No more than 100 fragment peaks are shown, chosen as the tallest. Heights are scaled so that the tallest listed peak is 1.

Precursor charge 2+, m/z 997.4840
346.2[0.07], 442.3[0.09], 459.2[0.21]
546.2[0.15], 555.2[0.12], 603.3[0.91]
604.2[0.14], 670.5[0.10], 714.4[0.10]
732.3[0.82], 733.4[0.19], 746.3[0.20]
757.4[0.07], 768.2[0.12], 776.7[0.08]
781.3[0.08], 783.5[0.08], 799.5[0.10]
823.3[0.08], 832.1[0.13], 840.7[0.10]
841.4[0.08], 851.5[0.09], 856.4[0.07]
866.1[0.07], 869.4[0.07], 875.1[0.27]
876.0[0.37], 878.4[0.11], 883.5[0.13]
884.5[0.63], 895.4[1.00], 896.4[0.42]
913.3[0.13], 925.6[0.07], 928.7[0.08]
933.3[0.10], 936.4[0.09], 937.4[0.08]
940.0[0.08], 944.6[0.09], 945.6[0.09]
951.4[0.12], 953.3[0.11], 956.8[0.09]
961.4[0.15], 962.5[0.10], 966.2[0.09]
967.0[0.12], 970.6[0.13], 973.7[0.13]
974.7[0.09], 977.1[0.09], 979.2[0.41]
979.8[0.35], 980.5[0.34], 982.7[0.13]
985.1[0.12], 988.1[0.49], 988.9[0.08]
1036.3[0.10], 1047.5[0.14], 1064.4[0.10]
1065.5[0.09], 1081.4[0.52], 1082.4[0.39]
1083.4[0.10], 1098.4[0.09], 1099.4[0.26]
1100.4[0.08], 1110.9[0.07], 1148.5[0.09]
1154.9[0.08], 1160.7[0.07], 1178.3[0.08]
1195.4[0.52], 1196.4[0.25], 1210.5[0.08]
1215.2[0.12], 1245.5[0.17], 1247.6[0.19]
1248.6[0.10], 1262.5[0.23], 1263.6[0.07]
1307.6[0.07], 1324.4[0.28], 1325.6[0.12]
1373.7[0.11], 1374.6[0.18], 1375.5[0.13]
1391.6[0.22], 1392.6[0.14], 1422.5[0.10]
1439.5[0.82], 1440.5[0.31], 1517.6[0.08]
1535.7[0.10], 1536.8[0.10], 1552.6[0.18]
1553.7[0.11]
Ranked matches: {"LISQIDENWYEGSLNGR": "confident, 99%"}
Mods: none | Precursor error: -0.3 ppm | Intensity explained: 62% | Bond coverage: 12 of 16 | Measured neutral mass: 1992.953 Da | Order not shown by the fragments: S3-Q4, N15-R17
Ion assignments: 346.2 y_3; 442.3 b_4; 459.2 y_4; 546.2 y_5; 555.2 b_5; 603.3 y_6; 604.2 y_6 M+1; 732.3 y_7; 733.4 y_7 M+1; 776.7 y_13++; 781.3 b_7-H2O; 799.5 b_7; 884.5 y_15++; 895.4 y_8; 896.4 y_8 M+1; 913.3 b_8; 988.1 p-H2O++; 1064.4 y_9-NH3; 1081.4 y_9; 1082.4 y_9 M+1; 1099.4 b_9; 1100.4 b_9 M+1; 1178.3 y_10-NH3; 1195.4 y_10; 1196.4 y_10 M+1; 1245.5 b_10-NH3; 1262.5 b_10; 1263.6 b_10 M+1; 1307.6 y_11-NH3; 1324.4 y_11; 1325.6 y_11 M+1; 1374.6 b_11-NH3; 1375.5 b_11-NH3 M+1; 1391.6 b_11; 1392.6 b_11 M+1; 1422.5 y_12-NH3; 1439.5 y_12; 1440.5 y_12 M+1; 1517.6 b_13-H2O; 1535.7 b_13; 1536.8 b_13 M+1; 1552.6 y_13; 1553.7 y_13 M+1

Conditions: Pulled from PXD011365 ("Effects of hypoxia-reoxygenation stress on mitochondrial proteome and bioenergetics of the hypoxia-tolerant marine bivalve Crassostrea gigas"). Sample species: Magallana gigas. Digestion enzyme: trypsin. Fragments were measured at unit resolution, so match them within 0.5 m/z.